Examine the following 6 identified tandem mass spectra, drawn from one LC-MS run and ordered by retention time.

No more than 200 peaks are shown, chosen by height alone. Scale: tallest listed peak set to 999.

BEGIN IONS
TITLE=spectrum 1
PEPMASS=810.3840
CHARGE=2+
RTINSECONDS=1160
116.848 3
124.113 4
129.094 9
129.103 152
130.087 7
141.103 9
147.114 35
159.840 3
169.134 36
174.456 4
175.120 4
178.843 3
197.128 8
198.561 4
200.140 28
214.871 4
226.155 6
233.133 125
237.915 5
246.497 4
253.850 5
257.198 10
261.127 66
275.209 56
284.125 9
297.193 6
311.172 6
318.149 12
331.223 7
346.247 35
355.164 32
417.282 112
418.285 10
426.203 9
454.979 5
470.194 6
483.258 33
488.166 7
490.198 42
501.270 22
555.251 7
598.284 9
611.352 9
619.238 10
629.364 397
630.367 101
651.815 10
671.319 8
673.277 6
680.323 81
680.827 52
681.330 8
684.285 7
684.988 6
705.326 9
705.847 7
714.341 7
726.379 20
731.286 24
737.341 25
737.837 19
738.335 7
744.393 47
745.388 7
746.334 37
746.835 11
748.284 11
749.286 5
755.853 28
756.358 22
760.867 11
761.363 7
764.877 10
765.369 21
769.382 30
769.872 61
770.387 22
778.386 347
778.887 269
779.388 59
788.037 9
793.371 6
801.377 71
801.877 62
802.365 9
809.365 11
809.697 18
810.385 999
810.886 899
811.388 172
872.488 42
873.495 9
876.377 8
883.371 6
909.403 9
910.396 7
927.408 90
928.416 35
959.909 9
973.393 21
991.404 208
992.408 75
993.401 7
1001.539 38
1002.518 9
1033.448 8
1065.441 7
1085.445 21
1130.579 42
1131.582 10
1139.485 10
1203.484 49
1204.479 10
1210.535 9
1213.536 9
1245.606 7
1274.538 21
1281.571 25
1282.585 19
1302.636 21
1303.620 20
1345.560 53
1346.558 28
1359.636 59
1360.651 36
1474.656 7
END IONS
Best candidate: M[Oxidation]LGGDEEKDPDAAKK 99%
Fragment annotation:
129.10 → y(1)-H2O
130.09 → y(1)-NH3
147.11 → y(1)
197.13 → b(2)-CH4SO
200.14 → int AK
233.13 → a(2)
257.20 → y(2)-H2O
261.13 → b(2)
275.21 → y(2)
284.13 → int PDA
311.17 → b(4)-CH4SO
318.15 → b(3)
346.25 → y(3)
355.16 → int PDAA
417.28 → y(4)
418.29 → y(4) isotope
426.20 → b(5)-CH4SO
483.26 → int PDAAK
490.20 → b(5)
501.27 → y(9)++
611.35 → y(6)-H2O
619.24 → b(6)
629.36 → y(6)
630.37 → y(6) isotope
651.82 → y(12)++
671.32 → y(13)-H2O++
673.28 → b(13)++
680.32 → y(13)++
680.83 → y(13)++ isotope
681.33 → y(13)++ 2nd isotope
684.29 → b(7)-CH4SO
726.38 → y(7)-H2O
737.34 → b(14)++
737.84 → b(14)++ isotope
738.34 → b(14)++ 2nd isotope
744.39 → y(7)
748.28 → b(7)
749.29 → b(7) isotope
778.39 → precursor-CH4SO++
778.89 → precursor-CH4SO++ isotope
779.39 → precursor-CH4SO++ 2nd isotope
801.38 → precursor-H2O++
801.88 → precursor-H2O++ isotope
810.39 → precursor++
810.89 → precursor++ isotope
811.39 → precursor++ 2nd isotope
872.49 → y(8)
873.50 → y(8) isotope
876.38 → b(8)
927.41 → b(9)-CH4SO
928.42 → b(9)-CH4SO isotope
973.39 → b(9)-H2O
991.40 → b(9)
992.41 → b(9) isotope
1001.54 → y(9)
1130.58 → y(10)
1131.58 → y(10) isotope
1139.49 → b(11)-CH4SO
1203.48 → b(11)
1204.48 → b(11) isotope
1245.61 → y(11)
1274.54 → b(12)
1281.57 → b(13)-CH4SO
1282.59 → b(13)-CH4SO isotope
1302.64 → y(12)
1345.56 → b(13)
1346.56 → b(13) isotope
1359.64 → y(13)
1360.65 → y(13) isotope

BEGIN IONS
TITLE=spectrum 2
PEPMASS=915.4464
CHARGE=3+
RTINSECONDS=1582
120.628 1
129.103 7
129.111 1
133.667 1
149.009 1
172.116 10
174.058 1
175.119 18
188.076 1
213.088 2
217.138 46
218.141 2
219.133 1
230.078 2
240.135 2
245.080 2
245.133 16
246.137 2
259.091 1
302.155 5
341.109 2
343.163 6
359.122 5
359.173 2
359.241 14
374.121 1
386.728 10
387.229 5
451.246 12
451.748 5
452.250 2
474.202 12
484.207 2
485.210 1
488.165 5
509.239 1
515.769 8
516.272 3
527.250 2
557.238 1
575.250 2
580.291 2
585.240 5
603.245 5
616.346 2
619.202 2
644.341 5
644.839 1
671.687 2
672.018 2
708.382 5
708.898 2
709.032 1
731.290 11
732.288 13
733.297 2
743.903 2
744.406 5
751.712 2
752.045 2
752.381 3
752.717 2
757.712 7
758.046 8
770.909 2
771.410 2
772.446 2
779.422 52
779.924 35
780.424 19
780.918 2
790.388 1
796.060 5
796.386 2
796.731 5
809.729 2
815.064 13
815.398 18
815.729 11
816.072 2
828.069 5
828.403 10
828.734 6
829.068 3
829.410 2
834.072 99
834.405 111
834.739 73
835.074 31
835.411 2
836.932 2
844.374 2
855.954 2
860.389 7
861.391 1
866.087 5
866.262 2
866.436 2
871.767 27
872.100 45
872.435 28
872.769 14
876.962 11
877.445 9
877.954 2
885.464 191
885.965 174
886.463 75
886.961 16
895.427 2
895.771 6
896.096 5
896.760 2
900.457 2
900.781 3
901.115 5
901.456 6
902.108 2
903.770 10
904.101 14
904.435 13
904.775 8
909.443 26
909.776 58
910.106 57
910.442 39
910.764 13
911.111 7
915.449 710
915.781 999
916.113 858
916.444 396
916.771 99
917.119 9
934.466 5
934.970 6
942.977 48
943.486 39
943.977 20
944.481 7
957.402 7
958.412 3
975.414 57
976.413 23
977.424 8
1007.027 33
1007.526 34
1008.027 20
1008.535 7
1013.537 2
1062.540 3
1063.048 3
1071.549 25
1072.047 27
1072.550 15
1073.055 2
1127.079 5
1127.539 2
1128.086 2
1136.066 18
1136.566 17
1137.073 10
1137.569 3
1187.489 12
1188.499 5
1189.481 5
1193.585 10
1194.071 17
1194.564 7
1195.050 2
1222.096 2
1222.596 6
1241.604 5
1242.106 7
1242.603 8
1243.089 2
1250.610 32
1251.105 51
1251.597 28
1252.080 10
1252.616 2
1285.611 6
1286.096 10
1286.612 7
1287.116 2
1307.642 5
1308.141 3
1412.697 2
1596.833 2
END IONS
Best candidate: MLGGDEEKDPDAAKKEEERQEALR 99%
Fragment annotation:
175.12 → y(1)
213.09 → int DP
217.14 → a(2)
218.14 → a(2) isotope
230.08 → int GGD
245.08 → int DE
245.13 → b(2)
246.14 → b(2) isotope
259.09 → int EE
302.16 → b(3)
343.16 → int LGGD
359.12 → int GGDE
359.17 → b(4)
359.24 → y(3)
374.12 → int DEE
386.73 → y(6)++
387.23 → y(6)++ isotope
451.25 → y(7)++
451.75 → y(7)++ isotope
452.25 → y(7)++ 2nd isotope
474.20 → b(5)
515.77 → y(8)++
516.27 → y(8)++ isotope
575.25 → a(6)
580.29 → y(9)++
585.24 → b(6)-H2O
603.25 → b(6)
616.35 → y(5)
644.34 → y(10)++
644.84 → y(10)++ isotope
708.38 → y(11)++
732.29 → b(7)
733.30 → b(7) isotope
743.90 → y(12)++
770.91 → y(13)-NH3++
771.41 → y(13)-NH3++ isotope
772.45 → y(6)
779.42 → y(13)++
779.92 → y(13)++ isotope
780.42 → y(13)++ 2nd isotope
780.92 → y(13)++ 3rd isotope
815.06 → y(21)+++
815.40 → y(21)+++ isotope
815.73 → y(21)+++ 2nd isotope
834.07 → y(22)+++
834.41 → y(22)+++ isotope
834.74 → y(22)+++ 2nd isotope
835.07 → y(22)+++ 3rd isotope
836.93 → y(14)++
860.39 → b(8)
861.39 → b(8) isotope
871.77 → y(23)+++
872.10 → y(23)+++ isotope
872.44 → y(23)+++ 2nd isotope
872.77 → y(23)+++ 3rd isotope
876.96 → y(15)-NH3++
885.46 → y(15)++
885.97 → y(15)++ isotope
886.46 → y(15)++ 2nd isotope
886.96 → y(15)++ 3rd isotope
909.44 → precursor-H2O+++
909.78 → precursor-NH3+++
910.11 → precursor-NH3+++ isotope
910.44 → precursor-NH3+++ 2nd isotope
915.45 → precursor+++
915.78 → precursor+++ isotope
916.11 → precursor+++ 2nd isotope
916.44 → precursor+++ 3rd isotope
934.47 → y(16)-NH3++
934.97 → y(16)-NH3++ isotope
942.98 → y(16)++
943.49 → y(16)++ isotope
957.40 → b(9)-H2O
958.41 → b(9)-H2O isotope
975.41 → b(9)
976.41 → b(9) isotope
977.42 → b(9) 2nd isotope
1007.03 → y(17)++
1007.53 → y(17)++ isotope
1008.03 → y(17)++ 2nd isotope
1008.54 → y(17)++ 3rd isotope
1062.54 → y(18)-H2O++
1063.05 → y(18)-H2O++ isotope
1071.55 → y(18)++
1072.05 → y(18)++ isotope
1072.55 → y(18)++ 2nd isotope
1073.06 → y(18)++ 3rd isotope
1127.08 → y(19)-H2O++
1127.54 → y(19)-NH3++
1136.07 → y(19)++
1136.57 → y(19)++ isotope
1137.07 → y(19)++ 2nd isotope
1137.57 → y(19)++ 3rd isotope
1187.49 → b(11)
1188.50 → b(11) isotope
1193.59 → y(20)++
1222.10 → y(21)++
1222.60 → y(21)++ isotope
1241.60 → y(22)-H2O++
1242.11 → y(22)-H2O++ isotope
1242.60 → y(22)-H2O++ 2nd isotope
1250.61 → y(22)++
1251.11 → y(22)++ isotope
1251.60 → y(22)++ 2nd isotope
1285.61 → b(23)++

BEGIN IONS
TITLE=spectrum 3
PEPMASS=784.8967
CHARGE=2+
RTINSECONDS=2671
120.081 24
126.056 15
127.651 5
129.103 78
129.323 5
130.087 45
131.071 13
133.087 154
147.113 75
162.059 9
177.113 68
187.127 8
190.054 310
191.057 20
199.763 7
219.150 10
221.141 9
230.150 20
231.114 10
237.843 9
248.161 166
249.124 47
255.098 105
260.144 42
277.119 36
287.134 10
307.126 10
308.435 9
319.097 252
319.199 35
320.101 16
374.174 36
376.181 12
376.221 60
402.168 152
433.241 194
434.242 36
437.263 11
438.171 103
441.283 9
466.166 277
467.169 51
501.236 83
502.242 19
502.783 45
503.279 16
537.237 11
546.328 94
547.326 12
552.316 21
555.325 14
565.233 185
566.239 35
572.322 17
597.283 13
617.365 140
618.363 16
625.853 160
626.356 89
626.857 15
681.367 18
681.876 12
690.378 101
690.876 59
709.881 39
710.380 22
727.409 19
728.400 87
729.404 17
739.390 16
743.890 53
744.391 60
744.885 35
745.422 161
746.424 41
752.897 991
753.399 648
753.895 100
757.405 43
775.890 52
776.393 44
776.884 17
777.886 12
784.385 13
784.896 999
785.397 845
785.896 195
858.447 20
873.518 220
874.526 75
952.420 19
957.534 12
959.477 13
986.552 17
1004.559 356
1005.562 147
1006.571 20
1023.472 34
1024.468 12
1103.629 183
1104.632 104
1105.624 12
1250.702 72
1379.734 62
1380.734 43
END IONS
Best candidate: [Acetyl]-M[Oxidation]EFVMKQALGGATK 99%
Fragment annotation:
120.08 → Imm-F
129.10 → y(1)-H2O
130.09 → y(1)-NH3
147.11 → y(1)
162.06 → a(1)
190.05 → b(1)
191.06 → b(1) isotope
230.15 → y(2)-H2O
248.16 → y(2)
249.12 → int EF-CO
255.10 → b(2)-CH4SO
260.14 → int MK
277.12 → int EF
287.13 → int GGAT
319.10 → b(2)
319.20 → y(3)
320.10 → b(2) isotope
376.22 → y(4)
402.17 → b(3)-CH4SO
433.24 → y(5)
434.24 → y(5) isotope
437.26 → y(9)++
438.17 → a(3)
441.28 → int KQAL
466.17 → b(3)
467.17 → b(3) isotope
501.24 → b(4)-CH4SO
502.24 → b(4)-CH4SO isotope
502.78 → y(10)++
537.24 → a(4)
546.33 → y(6)
547.33 → y(6) isotope
552.32 → y(11)++
565.23 → b(4)
566.24 → b(4) isotope
617.37 → y(7)
618.36 → y(7) isotope
625.85 → y(12)++
626.36 → y(12)++ isotope
626.86 → y(12)++ 2nd isotope
681.37 → y(13)-H2O++
690.38 → y(13)++
690.88 → y(13)++ isotope
727.41 → y(8)-H2O
728.40 → y(8)-NH3
729.40 → y(8)-NH3 isotope
745.42 → y(8)
746.42 → y(8) isotope
752.90 → precursor-CH4SO++
753.40 → precursor-CH4SO++ isotope
753.90 → precursor-CH4SO++ 2nd isotope
775.89 → precursor-H2O++
776.39 → precursor-H2O++ isotope
784.90 → precursor++
785.40 → precursor++ isotope
785.90 → precursor++ 2nd isotope
873.52 → y(9)
874.53 → y(9) isotope
986.55 → y(10)-H2O
1004.56 → y(10)
1005.56 → y(10) isotope
1006.57 → y(10) 2nd isotope
1023.47 → b(8)
1024.47 → b(8) isotope
1103.63 → y(11)
1104.63 → y(11) isotope
1250.70 → y(12)
1379.73 → y(13)
1380.73 → y(13) isotope

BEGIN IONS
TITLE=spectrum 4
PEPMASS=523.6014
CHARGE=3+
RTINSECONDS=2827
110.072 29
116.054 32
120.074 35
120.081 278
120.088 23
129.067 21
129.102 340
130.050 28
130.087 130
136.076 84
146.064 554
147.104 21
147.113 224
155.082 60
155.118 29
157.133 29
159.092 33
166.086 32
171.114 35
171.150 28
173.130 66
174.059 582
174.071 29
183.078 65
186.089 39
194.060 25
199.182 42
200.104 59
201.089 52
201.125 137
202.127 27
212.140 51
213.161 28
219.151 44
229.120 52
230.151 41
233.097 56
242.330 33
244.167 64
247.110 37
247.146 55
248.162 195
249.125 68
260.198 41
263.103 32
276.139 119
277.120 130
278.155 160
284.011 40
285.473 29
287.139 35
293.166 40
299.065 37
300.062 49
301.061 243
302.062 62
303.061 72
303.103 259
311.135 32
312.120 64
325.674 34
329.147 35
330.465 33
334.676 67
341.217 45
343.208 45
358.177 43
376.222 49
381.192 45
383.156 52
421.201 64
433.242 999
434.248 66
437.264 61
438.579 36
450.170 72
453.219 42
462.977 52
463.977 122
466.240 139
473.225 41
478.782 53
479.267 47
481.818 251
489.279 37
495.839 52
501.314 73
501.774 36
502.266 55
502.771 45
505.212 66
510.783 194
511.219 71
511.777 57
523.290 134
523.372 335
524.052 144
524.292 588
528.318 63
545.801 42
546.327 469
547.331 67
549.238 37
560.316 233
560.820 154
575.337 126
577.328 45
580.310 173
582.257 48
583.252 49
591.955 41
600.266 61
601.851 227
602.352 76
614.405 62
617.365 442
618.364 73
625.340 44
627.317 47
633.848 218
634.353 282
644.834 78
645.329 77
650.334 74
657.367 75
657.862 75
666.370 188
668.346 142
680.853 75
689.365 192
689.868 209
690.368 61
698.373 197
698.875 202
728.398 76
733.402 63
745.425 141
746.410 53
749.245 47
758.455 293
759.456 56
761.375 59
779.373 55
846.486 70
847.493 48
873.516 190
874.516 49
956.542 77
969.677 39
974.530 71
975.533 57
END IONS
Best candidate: [Acetyl]-MEFVM[Oxidation]KQALGGATK 99%
Fragment annotation:
120.08 → Imm-F
129.07 → int GA
129.10 → y(1)-H2O
130.09 → y(1)-NH3
146.06 → a(1)
147.11 → y(1)
171.11 → int LG
174.06 → b(1)
186.09 → int GGA
200.10 → int QA
219.15 → int FV-CO
230.15 → y(2)-H2O
247.11 → int VM[Oxidation]
247.15 → int FV
248.16 → y(2)
249.13 → int EF-CO
276.14 → int M[Oxidation]K
277.12 → int EF
287.14 → int GGAT
303.10 → b(2)
376.22 → y(4)
433.24 → y(5)
434.25 → y(5) isotope
437.26 → y(9)++
450.17 → b(3)
478.78 → y(10)-CH4SO++
501.77 → y(10)-H2O++
502.27 → y(10)-NH3++
502.77 → y(10)-NH3++ isotope
510.78 → y(10)++
528.32 → y(6)-H2O
546.33 → y(6)
547.33 → y(6) isotope
549.24 → b(4)
560.32 → y(11)++
560.82 → y(11)++ isotope
601.85 → y(12)-CH4SO++
602.35 → y(12)-CH4SO++ isotope
617.37 → y(7)
618.36 → y(7) isotope
625.34 → y(12)-NH3++
633.85 → y(12)++
634.35 → y(12)++ isotope
666.37 → y(13)-CH4SO++
689.37 → y(13)-H2O++
689.87 → y(13)-H2O++ isotope
690.37 → y(13)-H2O++ 2nd isotope
698.37 → y(13)++
698.88 → y(13)++ isotope
728.40 → y(8)-NH3
745.43 → y(8)
873.52 → y(9)
874.52 → y(9) isotope

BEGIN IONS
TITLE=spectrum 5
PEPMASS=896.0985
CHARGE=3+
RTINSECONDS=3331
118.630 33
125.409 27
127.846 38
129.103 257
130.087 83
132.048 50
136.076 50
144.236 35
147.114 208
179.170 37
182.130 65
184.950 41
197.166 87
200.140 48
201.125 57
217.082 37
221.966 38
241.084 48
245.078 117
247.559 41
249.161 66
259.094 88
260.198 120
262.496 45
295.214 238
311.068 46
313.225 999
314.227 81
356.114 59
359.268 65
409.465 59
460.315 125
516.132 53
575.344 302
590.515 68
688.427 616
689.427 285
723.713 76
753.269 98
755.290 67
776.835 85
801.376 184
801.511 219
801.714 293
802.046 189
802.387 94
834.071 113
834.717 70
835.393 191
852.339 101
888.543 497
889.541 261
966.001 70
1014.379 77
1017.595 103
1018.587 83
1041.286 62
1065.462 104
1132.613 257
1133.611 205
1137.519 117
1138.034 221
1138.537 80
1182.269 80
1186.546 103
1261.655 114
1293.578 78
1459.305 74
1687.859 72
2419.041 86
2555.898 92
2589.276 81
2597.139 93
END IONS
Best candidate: [Carbamyl]-KAIPPGC[Carbamidomethyl]GDEVEEEDESILDTVIK 85%
Fragment annotation:
129.10 → y(1)-H2O
130.09 → y(1)-NH3
147.11 → y(1)
260.20 → y(2)
359.27 → y(3)
460.32 → y(4)
575.34 → y(5)
688.43 → y(6)
689.43 → y(6) isotope
801.51 → y(7)
888.54 → y(8)
889.54 → y(8) isotope
1017.60 → y(9)
1132.61 → y(10)
1133.61 → y(10) isotope
1261.66 → y(11)

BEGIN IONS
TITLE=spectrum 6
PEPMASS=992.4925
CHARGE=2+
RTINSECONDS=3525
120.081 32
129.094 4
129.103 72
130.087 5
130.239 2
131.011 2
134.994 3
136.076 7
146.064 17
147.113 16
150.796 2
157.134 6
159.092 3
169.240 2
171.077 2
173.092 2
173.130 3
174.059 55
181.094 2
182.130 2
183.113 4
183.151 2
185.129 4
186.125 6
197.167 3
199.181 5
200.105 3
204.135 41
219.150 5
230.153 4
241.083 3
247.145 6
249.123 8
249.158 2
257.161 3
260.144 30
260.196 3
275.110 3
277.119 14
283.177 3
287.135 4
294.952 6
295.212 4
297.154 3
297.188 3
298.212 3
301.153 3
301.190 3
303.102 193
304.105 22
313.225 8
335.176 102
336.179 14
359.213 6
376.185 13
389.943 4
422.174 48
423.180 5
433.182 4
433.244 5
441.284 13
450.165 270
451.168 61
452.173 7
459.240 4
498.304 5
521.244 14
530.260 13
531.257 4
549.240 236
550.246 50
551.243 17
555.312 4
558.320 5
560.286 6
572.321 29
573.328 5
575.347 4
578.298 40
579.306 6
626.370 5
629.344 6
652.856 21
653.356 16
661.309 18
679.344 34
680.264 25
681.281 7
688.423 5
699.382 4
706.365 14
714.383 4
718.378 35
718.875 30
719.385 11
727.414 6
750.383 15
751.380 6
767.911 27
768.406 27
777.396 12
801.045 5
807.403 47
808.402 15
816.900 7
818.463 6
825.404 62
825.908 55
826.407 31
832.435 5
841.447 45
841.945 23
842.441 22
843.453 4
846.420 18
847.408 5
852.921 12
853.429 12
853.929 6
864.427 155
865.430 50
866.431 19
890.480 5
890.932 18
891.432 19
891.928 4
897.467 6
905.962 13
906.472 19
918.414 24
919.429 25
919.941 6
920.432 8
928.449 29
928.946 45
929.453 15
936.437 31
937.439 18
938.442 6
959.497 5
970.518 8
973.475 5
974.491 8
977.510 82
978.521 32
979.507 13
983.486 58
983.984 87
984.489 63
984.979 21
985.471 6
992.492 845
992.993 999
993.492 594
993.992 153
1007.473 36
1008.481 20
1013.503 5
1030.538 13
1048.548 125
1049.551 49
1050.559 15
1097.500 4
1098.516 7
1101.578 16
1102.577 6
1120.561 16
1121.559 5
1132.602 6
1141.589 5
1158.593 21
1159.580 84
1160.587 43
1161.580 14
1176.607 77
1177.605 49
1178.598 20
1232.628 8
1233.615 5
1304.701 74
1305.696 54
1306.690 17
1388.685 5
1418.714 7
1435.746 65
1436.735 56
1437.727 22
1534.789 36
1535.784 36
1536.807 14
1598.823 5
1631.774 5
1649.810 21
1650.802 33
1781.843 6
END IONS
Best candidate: [Acetyl]-MEFVMKQALGGATKDMGK 99%
Fragment annotation:
120.08 → Imm-F
129.10 → y(1)-H2O
130.09 → y(1)-NH3
146.06 → a(1)
147.11 → y(1)
157.13 → int AL-CO
173.09 → int AT
174.06 → b(1)
185.13 → int AL
186.13 → y(2)-H2O
200.11 → int QA
204.14 → y(2)
219.15 → int FV-CO
247.15 → int FV
249.12 → int EF-CO
257.16 → int KQ
260.14 → int MK
275.11 → a(2)
277.12 → int EF
283.18 → int ATK-H2O
287.14 → int GGAT
301.19 → int ATK
303.10 → b(2)
304.11 → b(2) isotope
335.18 → y(3)
336.18 → y(3) isotope
359.21 → int VMK
376.19 → int EFV
422.17 → a(3)
423.18 → a(3) isotope
433.18 → y(4)-NH3
441.28 → int KQAL
459.24 → int MKQA
521.24 → a(4)
549.24 → b(4)
550.25 → b(4) isotope
560.29 → y(5)-H2O
578.30 → y(5)
579.31 → y(5) isotope
652.86 → y(13)++
653.36 → y(13)++ isotope
679.34 → y(6)
718.38 → y(14)++
718.88 → y(14)++ isotope
750.38 → y(7)
751.38 → y(7) isotope
767.91 → y(15)++
807.40 → y(8)
808.40 → y(8) isotope
816.90 → b(15)-NH3++
825.40 → b(15)++
825.91 → b(15)++ isotope
826.41 → b(15)++ 2nd isotope
832.44 → y(16)-H2O++
841.45 → y(16)++
841.95 → y(16)++ isotope
842.44 → y(16)++ 2nd isotope
846.42 → y(9)-H2O
847.41 → y(9)-NH3
864.43 → y(9)
865.43 → y(9) isotope
866.43 → y(9) 2nd isotope
890.93 → b(16)++
891.43 → b(16)++ isotope
891.93 → b(16)++ 2nd isotope
905.96 → y(17)++
918.41 → b(7)-H2O
919.43 → b(17)++
936.44 → b(7)
937.44 → b(7) isotope
938.44 → b(7) 2nd isotope
959.50 → y(10)-H2O
977.51 → y(10)
978.52 → y(10) isotope
983.49 → precursor-H2O++
983.98 → precursor-NH3++
984.49 → precursor-NH3++ isotope
992.49 → precursor++
992.99 → precursor++ isotope
993.49 → precursor++ 2nd isotope
993.99 → precursor++ 3rd isotope
1007.47 → b(8)
1008.48 → b(8) isotope
1030.54 → y(11)-H2O
1048.55 → y(11)
1049.55 → y(11) isotope
1050.56 → y(11) 2nd isotope
1120.56 → b(9)
1121.56 → b(9) isotope
1158.59 → y(12)-H2O
1159.58 → b(10)-H2O
1160.59 → b(10)-H2O isotope
1176.61 → y(12)
1177.61 → y(12) isotope
1304.70 → y(13)
1305.70 → y(13) isotope
1306.69 → y(13) 2nd isotope
1388.69 → b(13)-H2O
1418.71 → y(14)-NH3
1435.75 → y(14)
1534.79 → b(14)
1535.78 → b(14) isotope
1649.81 → b(15)
1650.80 → b(15) isotope

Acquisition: Material from Homo sapiens was analysed. Digestion protease: trypsin. Fragmented using HCD.